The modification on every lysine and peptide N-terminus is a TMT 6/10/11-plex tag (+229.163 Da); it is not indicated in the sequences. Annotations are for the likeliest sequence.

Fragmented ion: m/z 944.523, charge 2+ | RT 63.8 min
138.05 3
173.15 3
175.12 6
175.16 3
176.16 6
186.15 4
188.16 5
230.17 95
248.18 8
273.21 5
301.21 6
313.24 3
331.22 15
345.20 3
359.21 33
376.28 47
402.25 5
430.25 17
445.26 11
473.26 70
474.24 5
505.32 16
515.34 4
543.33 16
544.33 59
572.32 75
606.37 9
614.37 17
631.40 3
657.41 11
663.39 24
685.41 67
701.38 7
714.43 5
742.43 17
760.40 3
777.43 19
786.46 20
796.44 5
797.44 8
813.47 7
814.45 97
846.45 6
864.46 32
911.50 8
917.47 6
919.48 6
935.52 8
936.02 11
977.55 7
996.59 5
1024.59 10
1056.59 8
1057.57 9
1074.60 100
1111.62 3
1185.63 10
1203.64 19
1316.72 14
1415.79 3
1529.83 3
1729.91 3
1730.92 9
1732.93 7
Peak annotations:
y1 +K 376.28
y2 +E 505.32
y3 +T 606.37
y4 +G 663.39
y5 +N 777.43
y6 +S 864.46
y7 +L 977.55
y8 +P 1074.60
y9 +E 1203.64
y10 +L 1316.72
y11 +V 1415.79
y12 +N 1529.83
b1 +E 359.21
b2 +N 473.26
b3 +V 572.32
b4 +L 685.41
b5 +E 814.45
b6 +P 911.50
b7 +L 1024.59
b8 +S 1111.62
y5-NH3 760.40
y6-H2O 846.45
y8-H2O 1056.59
y8-NH3 1057.57
y9-H2O 1185.63
b5-H2O 796.44
a1 331.22
a2 445.26
a3 544.33
a4 657.41
a5 786.46
a7 996.59
precursor-H2O²⁺ 935.52
precursor-NH3²⁺ 936.02
tag ion 230.17
Top candidate: ENVLEPLSNGTEK [very high]
Calculated monoisotopic mass: 1887.0355 Da
Matched intensity: 82%
Backbone bonds with an ion: 12 of 12
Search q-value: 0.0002
Taxon: Drosophila melanogaster

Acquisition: The sample comes from Drosophila melanogaster. The digestion used trypsin. Recorded with HCD fragmentation (instrument: Orbitrap Fusion).